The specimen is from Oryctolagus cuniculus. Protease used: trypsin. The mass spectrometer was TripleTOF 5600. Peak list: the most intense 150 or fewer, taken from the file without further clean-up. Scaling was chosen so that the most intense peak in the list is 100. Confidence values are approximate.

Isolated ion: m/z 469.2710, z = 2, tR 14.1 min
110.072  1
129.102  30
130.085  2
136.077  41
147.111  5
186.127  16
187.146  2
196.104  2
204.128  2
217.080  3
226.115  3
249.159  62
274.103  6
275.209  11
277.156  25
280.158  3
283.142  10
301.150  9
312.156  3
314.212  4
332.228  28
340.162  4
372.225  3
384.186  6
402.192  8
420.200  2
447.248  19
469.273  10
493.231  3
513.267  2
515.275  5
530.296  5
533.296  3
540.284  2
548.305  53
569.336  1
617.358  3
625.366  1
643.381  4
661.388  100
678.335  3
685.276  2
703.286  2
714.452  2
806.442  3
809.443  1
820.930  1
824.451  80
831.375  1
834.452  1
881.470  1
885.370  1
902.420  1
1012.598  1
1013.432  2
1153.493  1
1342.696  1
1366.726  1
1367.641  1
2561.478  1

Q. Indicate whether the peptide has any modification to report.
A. No reportable modification.

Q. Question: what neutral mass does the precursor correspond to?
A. (m/z − 1.00728) × 2 = 936.527 Da.

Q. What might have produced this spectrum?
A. IYITDGKK
Confidence: very high, 99%

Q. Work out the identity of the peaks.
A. y1-H2O at 129.102; y1-NH3 at 130.085; immonium Y at 136.077; y1 at 147.111; int. TD at 217.080; a2 at 249.159; int. TDG at 274.103; y2 at 275.209; b2 at 277.156; int. DGK at 301.150; y3 at 332.228; b3-H2O at 372.225; y4 at 447.248; precursor 2+ at 469.273; int. YITD at 493.231; y5-H2O at 530.296; y5 at 548.305; y6-H2O at 643.381; y6 at 661.388; y7-H2O at 806.442; y7 at 824.451

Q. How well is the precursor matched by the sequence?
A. By calculation the m/z is 469.2713, which means an error of -0.6 ppm.

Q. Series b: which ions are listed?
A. b2.

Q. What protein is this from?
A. Lysosomal alpha-mannosidase (A0A5F9DR50), residues 837 to 844 (not unique: other genes encoding it, 15).

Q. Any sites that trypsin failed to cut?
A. 1: after K7.